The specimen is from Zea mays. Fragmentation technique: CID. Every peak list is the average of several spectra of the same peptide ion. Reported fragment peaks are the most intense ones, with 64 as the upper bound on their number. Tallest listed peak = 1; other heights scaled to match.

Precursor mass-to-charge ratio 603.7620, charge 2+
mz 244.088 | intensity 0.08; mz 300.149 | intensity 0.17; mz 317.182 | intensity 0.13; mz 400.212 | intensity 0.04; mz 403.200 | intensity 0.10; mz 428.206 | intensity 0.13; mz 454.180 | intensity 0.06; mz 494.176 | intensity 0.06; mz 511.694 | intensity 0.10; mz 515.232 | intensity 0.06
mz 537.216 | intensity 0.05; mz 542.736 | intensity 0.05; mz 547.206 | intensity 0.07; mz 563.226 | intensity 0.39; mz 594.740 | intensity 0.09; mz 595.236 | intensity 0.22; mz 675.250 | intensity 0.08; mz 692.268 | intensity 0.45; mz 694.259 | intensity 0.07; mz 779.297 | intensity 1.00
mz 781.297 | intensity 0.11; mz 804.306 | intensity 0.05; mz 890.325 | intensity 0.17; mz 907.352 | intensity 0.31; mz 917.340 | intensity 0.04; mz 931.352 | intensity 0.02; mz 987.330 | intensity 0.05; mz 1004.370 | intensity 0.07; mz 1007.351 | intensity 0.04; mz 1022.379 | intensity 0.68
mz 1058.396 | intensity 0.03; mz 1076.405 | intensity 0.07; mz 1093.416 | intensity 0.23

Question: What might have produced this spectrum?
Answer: LADQSEC(+57.02)NNR
Assignment confidence: 0.99

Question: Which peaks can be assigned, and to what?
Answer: {"779.30": "y6", "1022.38": "y8", "692.27": "y5", "563.23": "y4", "907.35": "y7", "1093.42": "y9", "595.24": "p-17^2", "890.33": "y7-17", "300.15": "b3", "428.21": "b4", "511.69": "y8^2", "403.20": "y3", "244.09": "internal DQ", "1004.37": "y8-18", "547.21": "y9^2", "454.18": "y7^2", "515.23": "b5", "804.31": "b7", "400.21": "a4"}

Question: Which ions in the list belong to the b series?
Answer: b3, b4, b5 and b7.

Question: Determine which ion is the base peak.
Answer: mz=779.297; ion=y6; description=the last 6 residues (SECNNR), charge 1+

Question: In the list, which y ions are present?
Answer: y3, y4, y5, y6, y7, y8 and y9.